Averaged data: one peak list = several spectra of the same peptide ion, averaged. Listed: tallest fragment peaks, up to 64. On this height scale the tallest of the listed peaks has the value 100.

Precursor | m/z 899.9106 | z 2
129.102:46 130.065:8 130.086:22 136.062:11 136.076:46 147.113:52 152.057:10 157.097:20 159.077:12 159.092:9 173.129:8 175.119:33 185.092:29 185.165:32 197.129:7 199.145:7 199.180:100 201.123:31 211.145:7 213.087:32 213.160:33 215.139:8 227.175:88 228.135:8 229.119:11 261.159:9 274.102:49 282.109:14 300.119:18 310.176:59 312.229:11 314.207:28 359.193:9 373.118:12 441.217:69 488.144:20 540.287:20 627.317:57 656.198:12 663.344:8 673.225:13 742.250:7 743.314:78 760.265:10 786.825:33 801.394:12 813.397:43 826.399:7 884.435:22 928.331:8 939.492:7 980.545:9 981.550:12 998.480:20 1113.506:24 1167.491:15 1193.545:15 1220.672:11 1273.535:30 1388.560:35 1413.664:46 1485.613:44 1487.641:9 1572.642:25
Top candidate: LLSPDC[+57.0215]DNAWSVMYK
Confidence: 0.99
Lower-ranked matches: none found
Mods: carbamidomethylation on C6
Matched peaks:
ion	m/z
y1-H2O	129.102
y1-NH3	130.086
immonium Y	136.076
y1	147.113
internal-SP-CO	157.097
immonium W	159.092
internal-LS-CO	173.129
internal-SP	185.092
a2	199.180
internal-LS	201.123
internal-PD	213.087
b2	227.175
internal-SPD-H2O	282.109
internal-SPD	300.119
y2	310.176
b3	314.207
internal-PDC[+57.0215]	373.118
y3	441.217
internal-PDC[+57.0215]D	488.144
y4	540.287
y5	627.317
internal-PDC[+57.0215]DNA	673.225
y12^2+	743.314
y13^2+	786.825
y6	813.397
y7	884.435
y8	998.480
y9	1113.506
y10	1273.535
y11	1388.560
y12	1485.613
y13	1572.642

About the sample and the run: The biological source of the sample is Escherichia coli. Fragmented using HCD.